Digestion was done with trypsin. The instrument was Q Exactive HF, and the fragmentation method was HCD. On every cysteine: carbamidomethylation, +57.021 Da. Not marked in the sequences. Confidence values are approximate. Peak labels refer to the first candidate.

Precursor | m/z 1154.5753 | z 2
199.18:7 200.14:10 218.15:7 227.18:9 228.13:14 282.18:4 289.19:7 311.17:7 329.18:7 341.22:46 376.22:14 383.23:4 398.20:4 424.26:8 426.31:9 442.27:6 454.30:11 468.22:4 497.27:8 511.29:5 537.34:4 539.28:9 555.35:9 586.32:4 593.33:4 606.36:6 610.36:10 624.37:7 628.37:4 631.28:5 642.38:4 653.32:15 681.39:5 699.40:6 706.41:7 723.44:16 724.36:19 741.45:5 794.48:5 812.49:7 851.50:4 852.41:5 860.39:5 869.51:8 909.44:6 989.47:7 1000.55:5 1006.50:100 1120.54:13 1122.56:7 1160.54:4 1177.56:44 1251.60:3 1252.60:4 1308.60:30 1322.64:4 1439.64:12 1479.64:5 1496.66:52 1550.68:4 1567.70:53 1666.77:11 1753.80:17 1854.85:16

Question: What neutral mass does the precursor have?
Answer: Using (m/z − 1.00728) × 2, the mass is 2307.136 Da.

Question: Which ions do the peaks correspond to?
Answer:
y2 +AK 218.15
y3 +A 289.19
y4 +S 376.22
y5 +Y 539.28
y6 +N 653.32
y7 +A 724.36
y8 +Q 852.41
y9 +G 909.44
y10 +P 1006.50
y11 +N 1120.54
y12 +G 1177.56
y13 +M 1308.60
y14 +M 1439.64
y15 +G 1496.66
y16 +A 1567.70
y17 +V 1666.77
y18 +S 1753.80
y19 +T 1854.85
b2 +II 227.18
b3 +N 341.22
b4 +I 454.30
b5 +T 555.35
b6 +S 642.38
b7 +V 741.45
b8 +A 812.49
b9 +G 869.51
b10 +M 1000.55
y2-H2O 200.14
y10-NH3 989.47
y12-NH3 1160.54
y15-NH3 1479.64
y16-NH3 1550.68
b5-H2O 537.34
b6-H2O 624.37
b7-H2O 723.44
b8-H2O 794.48
b9-H2O 851.50
a2 199.18
a4 426.31
int. IN 228.13
int. NIT-H2O 311.17
int. NIT 329.18
int. INIT 442.27
int. PGQAN 468.22
int. PGQANY 631.28

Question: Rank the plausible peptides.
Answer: IINITSVAGMMGNPGQANYSAAK
Probability: 99%
Other possibilities: none close

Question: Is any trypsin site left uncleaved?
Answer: None.

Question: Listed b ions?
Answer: b2, b3, b4, b5, b6, b7, b8, b9 and b10.